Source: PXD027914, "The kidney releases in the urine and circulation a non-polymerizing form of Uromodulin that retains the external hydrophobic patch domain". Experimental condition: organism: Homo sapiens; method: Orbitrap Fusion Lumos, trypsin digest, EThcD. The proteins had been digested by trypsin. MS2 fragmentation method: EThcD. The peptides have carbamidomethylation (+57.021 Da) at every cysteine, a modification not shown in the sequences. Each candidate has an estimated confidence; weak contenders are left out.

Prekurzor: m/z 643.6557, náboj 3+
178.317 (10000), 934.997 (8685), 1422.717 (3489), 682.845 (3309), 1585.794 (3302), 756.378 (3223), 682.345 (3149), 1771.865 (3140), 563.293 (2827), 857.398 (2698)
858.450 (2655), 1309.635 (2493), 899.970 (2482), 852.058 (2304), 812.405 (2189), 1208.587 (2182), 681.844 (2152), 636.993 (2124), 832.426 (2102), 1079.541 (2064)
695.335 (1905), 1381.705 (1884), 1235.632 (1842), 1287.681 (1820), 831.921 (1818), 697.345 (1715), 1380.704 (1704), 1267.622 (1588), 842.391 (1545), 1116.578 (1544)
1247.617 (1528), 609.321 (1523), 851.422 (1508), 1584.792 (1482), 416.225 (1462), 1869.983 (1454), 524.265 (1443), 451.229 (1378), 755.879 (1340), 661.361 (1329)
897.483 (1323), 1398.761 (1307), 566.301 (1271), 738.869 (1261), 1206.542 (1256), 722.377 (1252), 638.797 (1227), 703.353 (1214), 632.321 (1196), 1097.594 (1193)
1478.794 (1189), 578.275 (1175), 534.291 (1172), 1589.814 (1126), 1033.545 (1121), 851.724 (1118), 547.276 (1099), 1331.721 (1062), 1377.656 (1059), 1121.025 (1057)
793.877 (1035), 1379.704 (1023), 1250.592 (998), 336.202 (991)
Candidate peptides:
1) YSQLADRIDETLAFMR (99%)
Formula: C84H133N23O27S
Theoretical neutral mass: 1927.9462 Da
Precursor error: -0.5 ppm
Share of listed intensity explained: 23%
Bond coverage: 9 of 15
Precursor neutral mass: 1927.945 Da
Order not fixed by the main ion series: Y1-S2, Q3-D6, R7-D9
Peak identities:
178.317 (10000) "?", 934.997 (8685) "?", 1422.717 (3489) "c12", 682.845 (3309) "?", 1585.794 (3302) "?", 756.378 (3223) "?", 682.345 (3149) "?", 1771.865 (3140) "c15", 563.293 (2827) "?", 857.398 (2698) "?"
858.450 (2655) "?", 1309.635 (2493) "c11", 899.970 (2482) "?", 852.058 (2304) "?", 812.405 (2189) "b14++", 1208.587 (2182) "c10", 681.844 (2152) "?", 636.993 (2124) "?", 832.426 (2102) "z14++ iso1", 1079.541 (2064) "c9"
695.335 (1905) "c6", 1381.705 (1884) "?", 1235.632 (1842) "z10", 1287.681 (1820) "?", 831.921 (1818) "z14++", 697.345 (1715) "?", 1380.704 (1704) "?", 1267.622 (1588) "?", 842.391 (1545) "?", 1116.578 (1544) "?"
1247.617 (1528) "?", 609.321 (1523) "?", 851.422 (1508) "?", 1584.792 (1482) "?", 416.225 (1462) "?", 1869.983 (1454) "?", 524.265 (1443) "y4", 451.229 (1378) "?", 755.879 (1340) "?", 661.361 (1329) "?"
897.483 (1323) "?", 1398.761 (1307) "?", 566.301 (1271) "?", 738.869 (1261) "b13++", 1206.542 (1256) "?", 722.377 (1252) "z6", 638.797 (1227) "?", 703.353 (1214) "b12++", 632.321 (1196) "?", 1097.594 (1193) "?"
1478.794 (1189) "?", 578.275 (1175) "?", 534.291 (1172) "?", 1589.814 (1126) "?", 1033.545 (1121) "?", 851.724 (1118) "?", 547.276 (1099) "?", 1331.721 (1062) "?", 1377.656 (1059) "?", 1121.025 (1057) "?"
793.877 (1035) "?", 1379.704 (1023) "?", 1250.592 (998) "?", 336.202 (991) "?"